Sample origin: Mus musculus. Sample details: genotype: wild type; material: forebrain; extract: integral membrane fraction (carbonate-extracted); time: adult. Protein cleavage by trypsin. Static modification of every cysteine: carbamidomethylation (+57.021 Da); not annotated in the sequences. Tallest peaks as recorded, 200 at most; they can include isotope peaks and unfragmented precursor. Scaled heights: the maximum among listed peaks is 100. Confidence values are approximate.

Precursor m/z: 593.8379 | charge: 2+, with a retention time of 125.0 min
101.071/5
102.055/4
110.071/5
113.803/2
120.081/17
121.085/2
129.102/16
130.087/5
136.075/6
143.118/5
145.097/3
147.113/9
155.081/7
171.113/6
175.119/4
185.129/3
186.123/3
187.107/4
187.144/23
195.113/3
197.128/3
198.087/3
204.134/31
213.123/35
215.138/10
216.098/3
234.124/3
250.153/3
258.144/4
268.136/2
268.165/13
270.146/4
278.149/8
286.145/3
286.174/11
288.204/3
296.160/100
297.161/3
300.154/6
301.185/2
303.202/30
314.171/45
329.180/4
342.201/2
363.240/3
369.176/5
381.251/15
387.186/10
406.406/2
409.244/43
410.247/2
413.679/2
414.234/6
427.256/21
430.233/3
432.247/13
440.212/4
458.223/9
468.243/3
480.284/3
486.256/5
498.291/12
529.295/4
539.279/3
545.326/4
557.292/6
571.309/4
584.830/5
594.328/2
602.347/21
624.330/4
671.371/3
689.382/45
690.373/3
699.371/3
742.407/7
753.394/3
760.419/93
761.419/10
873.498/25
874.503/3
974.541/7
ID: (fo)-IATLASGLEVGK
Conf.: 90%
PTMs: formylation on the N-terminus
Intensity explained: 81%
Bonds covered: 10 of 11
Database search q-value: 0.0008
Species: Mus musculus
What each peak is: 147.113 is y1; 204.134 is y2; 303.202 is y3; 432.247 is y4; 545.326 is y5; 602.347 is y6; 689.382 is y7; 760.419 is y8; 873.498 is y9; 974.541 is y10; 213.123 is b2; 314.171 is b3; 427.256 is b4; 498.291 is b5; 129.102 is y1-H2O; 130.087 is y1-NH3; 186.123 is y2-H2O; 187.107 is y2-NH3; 414.234 is y4-H2O; 671.371 is y7-H2O; 742.407 is y8-H2O; 195.113 is b2-H2O; 296.160 is b3-H2O; 409.244 is b4-H2O; 480.284 is b5-H2O; 624.330 is b7-H2O; 185.129 is a2; 286.174 is a3; 584.830 is precursor-H2O²⁺; 143.118 is int(GL-CO); 171.113 is int(GL); 187.144 is int(TL-CO); 197.128 is int(TL-H2O); 198.087 is int(ASG-H2O); 215.138 is int(TL); 216.098 is int(ASG); 258.144 is int(SGL); 300.154 is int(GLE); 329.180 is int(LASG); 342.201 is int(LEV); 387.186 is int(SGLE); 102.055 is imm. E; 297.161 is b3-H2O isotope; 410.247 is b4-H2O isotope; 761.419 is y8 isotope; 874.503 is y9 isotope